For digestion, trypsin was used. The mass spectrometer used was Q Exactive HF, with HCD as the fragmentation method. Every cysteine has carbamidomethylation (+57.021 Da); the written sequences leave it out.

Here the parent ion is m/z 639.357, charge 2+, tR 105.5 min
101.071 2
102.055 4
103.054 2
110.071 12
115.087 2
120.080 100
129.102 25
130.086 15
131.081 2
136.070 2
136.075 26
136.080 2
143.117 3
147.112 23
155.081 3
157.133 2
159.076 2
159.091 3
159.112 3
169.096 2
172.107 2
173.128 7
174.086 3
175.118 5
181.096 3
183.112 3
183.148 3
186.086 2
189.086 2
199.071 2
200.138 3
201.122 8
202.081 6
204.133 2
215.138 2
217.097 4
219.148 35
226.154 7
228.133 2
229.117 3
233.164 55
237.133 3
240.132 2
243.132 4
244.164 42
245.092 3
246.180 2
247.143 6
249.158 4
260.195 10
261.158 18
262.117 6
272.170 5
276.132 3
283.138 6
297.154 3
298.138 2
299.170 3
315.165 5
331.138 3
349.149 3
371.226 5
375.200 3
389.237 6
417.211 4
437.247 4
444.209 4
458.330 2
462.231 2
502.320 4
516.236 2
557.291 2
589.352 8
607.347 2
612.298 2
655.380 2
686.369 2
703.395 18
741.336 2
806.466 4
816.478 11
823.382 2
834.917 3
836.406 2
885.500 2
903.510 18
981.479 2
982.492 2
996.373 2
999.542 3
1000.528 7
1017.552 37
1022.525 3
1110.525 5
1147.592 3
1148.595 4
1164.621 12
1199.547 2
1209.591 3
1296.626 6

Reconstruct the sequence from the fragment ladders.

The precursor ion (m/z 639.357, charge 2+) has a neutral mass of 1276.699 Da.

y fragments, read from the C-terminus, starting with one water and one proton (19.018):
y1 147.112: +128.094 = K
y2 260.195: +113.083 = L/I
y3 389.237: +129.042 = E
y4 502.320: +113.083 = L/I
y5 589.352: +87.032 = S
y6 703.395: +114.043 = N
y7 816.478: +113.083 = L/I
y8 903.510: +87.032 = S
y9 1017.552: +114.042 = N
y10 1164.621: +147.069 = F
Remainder from the last y ion to MH+: 113.09 = L/I

b series, read from the N-terminus, beginning at a proton (1.007):
b2 261.158: +260.151 = a gap that could be F + L/I
b3 375.200: +114.042 = N
b4 462.231: +87.031 = S

The peptide that matches is IFNSLNSLELK, with a calculated mass of 1276.703 Da. The steps do not tell L from I, so the letters chosen there are not shown by the ladders.

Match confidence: very high
Interpreted peaks:
Imm-E: 102.055
Imm-F: 120.080
y1-H2O: 129.102
y1-NH3: 130.086
y1: 147.112
internal SL-CO: 173.128
internal NS-CO: 174.086
internal SL-H2O: 183.112
internal LN-CO: 200.138
internal SL: 201.122
internal NS: 202.081
internal LE-CO: 215.138
internal LN: 228.133
a2: 233.164
internal LE: 243.132
y2: 260.195
b2: 261.158
internal FN: 262.117
internal NSL-H2O: 297.154
internal NSL: 315.165
internal FNS-H2O: 331.138
internal FNS: 349.149
y3-H2O: 371.226
b3: 375.200
y3: 389.237
internal NSLE: 444.209
b4: 462.231
y4: 502.320
y5: 589.352
y6-NH3: 686.369
y6: 703.395
y7: 816.478
y8-H2O: 885.500
y8: 903.510
y9-H2O: 999.542
y9-NH3: 1000.528
y9: 1017.552
y10-NH3: 1147.592
y10-NH3 isotope: 1148.595
y10: 1164.621